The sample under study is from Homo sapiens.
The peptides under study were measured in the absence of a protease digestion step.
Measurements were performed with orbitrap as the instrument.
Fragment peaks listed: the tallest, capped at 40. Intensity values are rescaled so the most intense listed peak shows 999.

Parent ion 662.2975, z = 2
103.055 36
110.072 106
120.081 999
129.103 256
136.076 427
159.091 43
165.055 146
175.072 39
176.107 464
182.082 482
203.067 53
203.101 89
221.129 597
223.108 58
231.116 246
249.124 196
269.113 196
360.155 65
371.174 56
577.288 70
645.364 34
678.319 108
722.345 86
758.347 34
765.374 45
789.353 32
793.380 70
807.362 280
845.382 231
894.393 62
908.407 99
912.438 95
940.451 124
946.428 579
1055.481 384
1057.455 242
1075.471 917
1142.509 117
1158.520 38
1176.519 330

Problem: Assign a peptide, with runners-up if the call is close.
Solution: FTETSRAFDSY
Conf.: 0.99
Competing matches: n/a

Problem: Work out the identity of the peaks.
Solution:
| m/z | ion |
|---|---|
| 182.082 | y1 |
| 269.113 | y2 |
| 758.347 | y6 |
| 845.382 | y7 |
| 946.428 | y8 |
| 1075.471 | y9 |
| 1176.519 | y10 |
| 249.124 | b2 |
| 722.345 | b6 |
| 793.380 | b7 |
| 940.451 | b8 |
| 1055.481 | b9 |
| 1142.509 | b10 |
| 1057.455 | y9-18 |
| 231.116 | b2-18 |
| 360.155 | b3-18 |
| 221.129 | a2 |
| 175.072 | internal-DS-28 |
| 203.067 | internal-DS |
| 120.081 | imm F |
| 136.076 | imm Y |

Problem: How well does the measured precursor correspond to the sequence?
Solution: The computed m/z is 662.2962; the error is therefore +1.9 ppm.